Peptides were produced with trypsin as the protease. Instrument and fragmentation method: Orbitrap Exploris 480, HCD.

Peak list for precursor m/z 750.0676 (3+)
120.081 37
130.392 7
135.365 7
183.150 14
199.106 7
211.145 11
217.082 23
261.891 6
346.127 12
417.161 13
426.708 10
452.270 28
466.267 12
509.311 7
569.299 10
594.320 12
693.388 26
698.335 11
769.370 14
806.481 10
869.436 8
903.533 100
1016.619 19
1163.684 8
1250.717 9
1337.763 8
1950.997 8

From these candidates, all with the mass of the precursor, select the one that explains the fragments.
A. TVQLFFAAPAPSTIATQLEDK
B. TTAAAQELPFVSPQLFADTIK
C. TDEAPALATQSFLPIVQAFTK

Answer C: TDEAPALATQSFLPIVQAFTK.

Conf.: almost certain, 99%
Ion assignments: 466.267: y4, 594.320: y5, 693.388: y6, 806.481: y7, 903.533: y8, 452.270: y8(2+), 1016.619: y9, 1163.684: y10, 1250.717: y11, 217.082: b2, 346.127: b3, 417.161: b4, 698.335: b7, 769.370: b8, 183.150: int LP-CO, 211.145: int LP, 509.311: int PIVQA, 120.081: F immonium